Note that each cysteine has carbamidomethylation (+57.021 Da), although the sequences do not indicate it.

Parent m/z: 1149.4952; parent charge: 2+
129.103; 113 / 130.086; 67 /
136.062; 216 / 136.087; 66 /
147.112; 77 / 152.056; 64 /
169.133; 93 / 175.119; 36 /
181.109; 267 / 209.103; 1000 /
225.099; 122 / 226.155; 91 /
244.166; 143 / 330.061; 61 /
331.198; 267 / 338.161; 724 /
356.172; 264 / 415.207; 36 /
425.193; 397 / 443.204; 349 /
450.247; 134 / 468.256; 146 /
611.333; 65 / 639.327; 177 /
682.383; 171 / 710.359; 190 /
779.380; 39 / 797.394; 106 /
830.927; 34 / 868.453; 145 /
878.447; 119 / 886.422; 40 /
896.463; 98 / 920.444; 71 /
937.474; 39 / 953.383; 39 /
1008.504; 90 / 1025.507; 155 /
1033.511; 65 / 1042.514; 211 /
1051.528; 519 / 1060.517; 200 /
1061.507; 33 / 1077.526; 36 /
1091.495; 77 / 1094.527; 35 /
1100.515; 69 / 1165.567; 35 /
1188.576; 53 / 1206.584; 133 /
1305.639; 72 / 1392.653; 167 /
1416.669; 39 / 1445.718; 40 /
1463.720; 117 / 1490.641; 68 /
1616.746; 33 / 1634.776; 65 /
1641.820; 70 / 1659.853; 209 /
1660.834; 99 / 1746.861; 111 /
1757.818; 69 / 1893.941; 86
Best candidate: HAFSPVASVES(+79.97)AS(+79.97)GETLHSPK, probability 99%
Calculated monoisotopic mass: 2296.9767 Da | Precursor error: -0.4 ppm | Intensity explained: 65% | Organism: Mus musculus | Neutral mass: 2296.976 Da
Peak identities: y1+ at 147.112, y2+ at 244.166, y3+ at 331.198, y4+ at 468.256, y6+ at 682.383, y8+ at 868.453, b2+ at 209.103, b3+ at 356.172, b4+ at 443.204, b6+ at 639.327, b7+ at 710.359, b8+ at 797.394, b9+ at 896.463, b10+ at 1025.507, y1-H2O+ at 129.103, y1-NH3+ at 130.086, y2-H2O+ at 226.155, y4-H2O+ at 450.247, y9-H3PO4+ at 937.474, y10-H3PO4+ at 1008.504, y14-H3PO4+ at 1490.641, y17-H3PO4+ at 1757.818, b3-H2O+ at 338.161, b4-H2O+ at 425.193, b8-H2O+ at 779.380, b9-H2O+ at 878.447, b11-H3PO4+ at 1094.527, b12-H3PO4+ at 1165.567, a2+ at 181.109, a4+ at 415.207, a6+ at 611.333, p-H3PO4++ at 1100.515, internal-HS at 225.099

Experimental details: The origin of the sample is Mus musculus. The sample: extract: phosphopeptides (titanium dioxide enrichment). Digestion: trypsin. The spectra were recorded on Q Exactive.